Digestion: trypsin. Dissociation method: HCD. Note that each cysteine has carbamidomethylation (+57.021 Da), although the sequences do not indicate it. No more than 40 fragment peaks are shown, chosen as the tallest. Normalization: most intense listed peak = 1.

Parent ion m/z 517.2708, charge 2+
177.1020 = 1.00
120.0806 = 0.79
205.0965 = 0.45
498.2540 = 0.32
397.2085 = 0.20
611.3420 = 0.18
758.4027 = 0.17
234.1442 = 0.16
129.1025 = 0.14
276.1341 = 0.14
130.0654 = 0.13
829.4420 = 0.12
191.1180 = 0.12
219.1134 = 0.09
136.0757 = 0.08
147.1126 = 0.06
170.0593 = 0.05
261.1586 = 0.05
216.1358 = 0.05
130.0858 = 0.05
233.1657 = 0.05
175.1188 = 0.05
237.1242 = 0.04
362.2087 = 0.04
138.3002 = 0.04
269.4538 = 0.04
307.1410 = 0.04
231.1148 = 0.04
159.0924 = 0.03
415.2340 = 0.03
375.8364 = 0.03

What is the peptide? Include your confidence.
GFAFITYSK
Confidence: 0.99

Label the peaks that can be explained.
120.0806 → Imm-F
129.1025 → y1-H2O
130.0858 → y1-NH3
136.0757 → Imm-Y
147.1126 → y1
177.1020 → a2
191.1180 → int FA-CO
205.0965 → b2
216.1358 → y2-H2O
219.1134 → int FA
233.1657 → int FI-CO
234.1442 → y2
261.1586 → int FI
276.1341 → b3
362.2087 → int FIT
397.2085 → y3
498.2540 → y4
611.3420 → y5
758.4027 → y6
829.4420 → y7

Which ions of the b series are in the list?
b2 and b3.

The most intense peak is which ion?
At m/z 177.1020 the ion is a2, which denotes the first 2 residues (GF), charge 1+, minus CO.